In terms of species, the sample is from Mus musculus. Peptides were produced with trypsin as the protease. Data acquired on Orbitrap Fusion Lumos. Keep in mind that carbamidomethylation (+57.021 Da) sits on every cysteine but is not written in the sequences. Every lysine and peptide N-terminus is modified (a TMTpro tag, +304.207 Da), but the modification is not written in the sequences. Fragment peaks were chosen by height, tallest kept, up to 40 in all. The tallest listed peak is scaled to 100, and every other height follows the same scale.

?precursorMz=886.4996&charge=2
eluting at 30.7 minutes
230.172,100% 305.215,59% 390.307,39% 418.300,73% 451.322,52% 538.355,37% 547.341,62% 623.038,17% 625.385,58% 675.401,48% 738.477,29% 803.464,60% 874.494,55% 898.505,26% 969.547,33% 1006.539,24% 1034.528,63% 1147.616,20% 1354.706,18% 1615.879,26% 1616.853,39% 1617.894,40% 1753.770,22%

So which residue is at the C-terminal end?
Lysine [K].

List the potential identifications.
LEQQACLSSK
Reliability: confident, 99%
Also possible: -

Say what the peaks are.
305.22 cleaved tag
390.31 a1
418.30 b1
451.32 y1
538.36 y2
547.34 b2
625.39 y3
675.40 b3
738.48 y4
803.46 b4
874.49 b5
898.51 y5
969.55 y6
1006.54 a6
1034.53 b6
1147.62 b7
1354.71 y9

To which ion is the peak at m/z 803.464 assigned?
It is b4 at m/z 803.464: the first 4 residues (LEQQ), charge 1+.

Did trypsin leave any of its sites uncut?
No.

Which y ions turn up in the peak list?
y1, y2, y3, y4, y5, y6 and y9.